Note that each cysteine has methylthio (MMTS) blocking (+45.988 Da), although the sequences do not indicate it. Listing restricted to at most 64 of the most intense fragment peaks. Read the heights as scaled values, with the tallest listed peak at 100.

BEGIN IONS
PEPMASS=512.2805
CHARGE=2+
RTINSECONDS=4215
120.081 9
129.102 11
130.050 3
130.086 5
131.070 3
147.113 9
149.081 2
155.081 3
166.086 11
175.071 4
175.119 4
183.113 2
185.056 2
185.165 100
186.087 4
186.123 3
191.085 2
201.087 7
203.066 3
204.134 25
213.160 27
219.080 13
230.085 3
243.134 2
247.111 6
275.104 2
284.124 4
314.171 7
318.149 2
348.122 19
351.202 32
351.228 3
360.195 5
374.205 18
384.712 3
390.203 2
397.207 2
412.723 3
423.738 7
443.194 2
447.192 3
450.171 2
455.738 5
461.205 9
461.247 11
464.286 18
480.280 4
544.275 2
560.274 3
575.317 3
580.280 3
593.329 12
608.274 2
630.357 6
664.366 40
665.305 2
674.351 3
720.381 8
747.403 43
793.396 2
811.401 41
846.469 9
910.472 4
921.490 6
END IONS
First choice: LVM(+15.99)AELFGK
Chance of being right: 0.99
Next best: -
Chemical formula: C47H78N10O13S
Protein match: Pyruvate dehydrogenase E1 component subunit alpha (AXG93_1052s1020, A0A176VU04)
Position in protein: 162-170
Taxon: Marchantia polymorpha
Order taken from the database: none
Labelled peaks: y1+ (147.113) | y2+ (204.134) | y3+ (351.202) | y4+ (464.286) | y5+ (593.329) | y6+ (664.366) | y7+ (811.401) | y8+ (910.472) | y8++ (455.738) | b2+ (213.160) | b3+ (360.195) | b5+ (560.274) | y1-H2O+ (129.102) | y1-NH3+ (130.086) | y2-H2O+ (186.123) | y5-H2O+ (575.317) | y7-CH4SO+ (747.403) | y7-H2O+ (793.396) | y8-CH4SO+ (846.469) | y8-CH4SO++ (423.738) | a2+ (185.165) | precursor-CH4SO++ (480.280) | M(+15.99)A-CO internal (191.085) | AE internal (201.087) | M(+15.99)A internal (219.080) | EL internal (243.134) | VM(+15.99) internal (247.111) | AEL internal (314.171) | VM(+15.99)A internal (318.149) | M(+15.99)AE internal (348.122) | ELF internal (390.203) | VM(+15.99)AE internal (447.192) | M(+15.99)AEL internal (461.205) | imm(F) (120.081)

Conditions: Origin (species): Marchantia polymorpha. Cleavage enzyme: trypsin. Spectra were acquired by HCD fragmentation; the instrument was Orbitrap Exploris 480.